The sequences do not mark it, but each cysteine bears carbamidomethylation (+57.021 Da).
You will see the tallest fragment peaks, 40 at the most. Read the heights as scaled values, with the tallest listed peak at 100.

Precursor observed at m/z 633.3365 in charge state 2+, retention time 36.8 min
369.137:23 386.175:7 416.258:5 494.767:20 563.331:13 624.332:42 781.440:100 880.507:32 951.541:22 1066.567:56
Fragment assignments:
416.258,y3 +QLR
563.331,y4 +F
781.440,y6 +FA
880.507,y7 +V
951.541,y8 +A
1066.567,y9 +D
369.137,b4-NH3
624.332,p-H2O 2+
Sequences that fit:
1. QADAVFAFQLR [99%]
Modifications: none
Molecular formula: C58H88N16O16
Precursor error: +1.6 ppm
Intensity explained: 91%
Measured neutral mass: 1264.658 Da
Residues whose order the peaks leave open: Q1-A2, F6-A7, Q9-R11

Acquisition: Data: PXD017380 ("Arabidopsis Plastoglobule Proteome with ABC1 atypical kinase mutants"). The sample was obtained from Arabidopsis thaliana. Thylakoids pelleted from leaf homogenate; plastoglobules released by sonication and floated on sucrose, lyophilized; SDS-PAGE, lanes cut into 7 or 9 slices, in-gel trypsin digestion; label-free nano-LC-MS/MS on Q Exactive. Sample details: strain: Col-0; time: 2.5 weeks growth; medium: soil, 16 hour photoperiod. The sample was digested using trypsin. Data acquired on Q Exactive.